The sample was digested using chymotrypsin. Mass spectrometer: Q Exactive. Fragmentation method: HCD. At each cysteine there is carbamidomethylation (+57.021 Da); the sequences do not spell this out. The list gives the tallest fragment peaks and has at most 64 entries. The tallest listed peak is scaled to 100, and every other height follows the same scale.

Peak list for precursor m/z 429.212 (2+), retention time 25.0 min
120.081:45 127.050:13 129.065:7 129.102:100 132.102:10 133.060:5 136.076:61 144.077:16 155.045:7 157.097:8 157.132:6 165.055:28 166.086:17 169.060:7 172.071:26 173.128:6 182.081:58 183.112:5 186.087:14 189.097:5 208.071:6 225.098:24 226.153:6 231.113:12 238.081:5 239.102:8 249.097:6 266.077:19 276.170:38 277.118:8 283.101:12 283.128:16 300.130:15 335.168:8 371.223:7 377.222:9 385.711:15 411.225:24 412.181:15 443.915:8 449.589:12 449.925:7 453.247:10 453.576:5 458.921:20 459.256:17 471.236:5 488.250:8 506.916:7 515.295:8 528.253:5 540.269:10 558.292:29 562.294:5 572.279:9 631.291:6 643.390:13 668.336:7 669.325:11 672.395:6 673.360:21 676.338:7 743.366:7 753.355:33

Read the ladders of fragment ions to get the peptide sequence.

The neutral mass is 856.409 Da for the 2+ precursor at m/z 429.212.

We read the y series from the C-terminus, starting from water plus a proton (19.018):
y1 182.081: +163.063 = Y
y2 283.128: +101.047 = T
y3 411.225: +128.097 = K
y4 558.292: +147.067 = F
y6 743.366: +185.074 = a gap that fits A + N, or G + Q (order open)
Step from the last y ion to MH+: 114.05 = N

b ladder, starting at 1.007 for a proton, read from the N-terminus:
b2 172.071: +171.064 = a gap that fits G + N (order open)
b3 300.130: +128.059 = Q
b? 676.338: +376.208 = a gap that this step does not resolve
Final b -> MH+ less water: 163.07 = Y

The complement of y 743.366 lies 57.01 from b 172.071: G

Matched to NGQFKTY, 856.408 Da calc.

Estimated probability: 0.99
Labelled peaks: 120.081 is F immonium, 136.076 is Y immonium, 144.077 is a2, 155.045 is b2-NH3, 172.071 is b2, 182.081 is y1, 283.101 is b3-NH3, 283.128 is y2, 300.130 is b3, 335.168 is y5-NH3^2, 411.225 is y3, 558.292 is y4, 668.336 is y5-H2O, 669.325 is y5-NH3, 676.338 is b6, 743.366 is y6